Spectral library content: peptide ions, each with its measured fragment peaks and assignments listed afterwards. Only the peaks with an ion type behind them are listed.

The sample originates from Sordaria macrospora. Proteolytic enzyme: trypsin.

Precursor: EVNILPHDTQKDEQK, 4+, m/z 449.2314
129.102	12	y1-18
130.086	4	y1-17
138.091	6	y2(2+)
147.112	5	y1
183.148	2	internal-LP-28
200.139	30	internal-NI-28
201.123	18	a2
207.123	3	internal-PH-28
211.107	14	b2-18
211.143	2	internal-LP
214.118	2	internal-VN
228.134	10	internal-NI
229.117	3	b2
235.119	16	internal-PH
253.093	6	internal-HD
257.162	4	y2-18
258.144	5	y2-17
275.170	5	y2
325.150	23	b3-18
341.217	2	internal-NIL
350.145	4	internal-PHD
376.847	7	y9(3+)
386.202	5	y3-18
404.214	4	y3
438.724	2	y7(2+)
446.893	4	y11(3+)
496.237	3	y8(2+)
519.240	9	y4
556.255	2	y9-17(2+)
579.252	2	internal-PHDTQ
604.288	5	y10-18(2+)
647.334	6	y5
876.439	8	y7
973.449	1	y8-18
974.442	2	y8-17
991.466	22	y8
1128.521	49	y9
1208.553	6	y10-17
1225.580	100	y10
1320.642	4	y11-18
1338.665	10	y11
Estimated confidence: confident, 99%

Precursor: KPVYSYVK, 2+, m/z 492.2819
70.066	10	immonium P
72.081	14	immonium V
84.081	100	immonium K-17
101.108	7	a1
129.102	38	y1-18
130.086	14	y1-17
136.076	8	immonium Y
147.113	20	y1
169.133	11	internal-PV-28
197.128	9	internal-PV
208.144	1	b2-18
209.129	3	b2-17
226.155	3	b2
246.181	5	y2
251.103	2	internal-YS
307.213	4	b3-18
325.221	1	b3
360.193	6	internal-PVY
396.155	4	internal-YSY-18
409.246	4	y3
414.167	2	internal-YSY
428.231	8	y7(2+)
447.226	5	internal-PVYS
483.277	3	precursor-18(2+)
483.770	4	precursor-17(2+)
496.275	5	y4
513.231	1	internal-VYSY
575.319	4	b5
610.285	4	internal-PVYSY
659.342	17	y5
709.357	4	internal-PVYSYV
720.370	1	b6-18
721.355	1	b6-17
738.378	9	b6
758.409	11	y6
809.454	1	a7
819.438	1	b7-18
837.450	7	b7
855.461	44	y7
Estimated confidence: confident, 99%

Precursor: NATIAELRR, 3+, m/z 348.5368
74.060	9	immonium T
84.045	7	immonium E-18
86.097	100	immonium L/I
87.056	37	a1
102.055	4	immonium E
112.087	8	immonium R-17
158.092	63	a2
173.091	4	internal-AT
175.119	72	y1
186.087	16	b2
222.655	40	y3(2+)
287.176	5	y4(2+)
322.695	88	y5(2+)
379.236	56	y6(2+)
427.277	8	y3-17
429.761	60	y7(2+)
444.299	11	y3
456.273	6	y8-18(2+)
465.282	20	y8(2+)
470.270	21	internal-AELR
556.323	11	y4-17
627.359	36	y5-17
644.376	23	y5
Estimated confidence: confident, 99%

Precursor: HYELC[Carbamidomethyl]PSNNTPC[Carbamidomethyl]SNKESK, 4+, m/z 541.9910
167.081	3	internal-PS-18
184.071	2	internal-SN-18
185.092	5	internal-PS
188.103	2	internal-NT-28
202.082	3	internal-SN
216.098	3	internal-NT
229.093	11	internal-NN
234.145	18	y2
258.090	4	internal-C[Carbamidomethyl]P
273.134	14	a2
281.123	4	internal-PSN-18
293.114	5	internal-YE
299.135	4	internal-PSN
301.129	42	b2
330.140	2	internal-NNT
345.176	5	y3-18
363.186	4	y3
406.196	4	internal-YEL
412.162	36	b3-18
430.172	49	b3
459.163	3	internal-C[Carbamidomethyl]PSN
491.282	3	y4
514.224	6	internal-PSNNT
573.765	2	y10-18(2+)
605.324	4	y5
639.790	4	y11(2+)
674.798	2	y12-17(2+)
675.291	9	a5
692.357	12	y6
703.288	40	b5
716.305	6	internal-PC[Carbamidomethyl]SNKE
723.323	4	y13-17(2+)
731.834	13	y13(2+)
803.341	5	y14-17(2+)
852.388	9	y7
931.433	6	y8-18
932.406	6	y8-17
949.441	100	y8
1050.495	9	y9
1365.598	9	y12
1444.635	9	y13-18
Estimated confidence: confident, 99%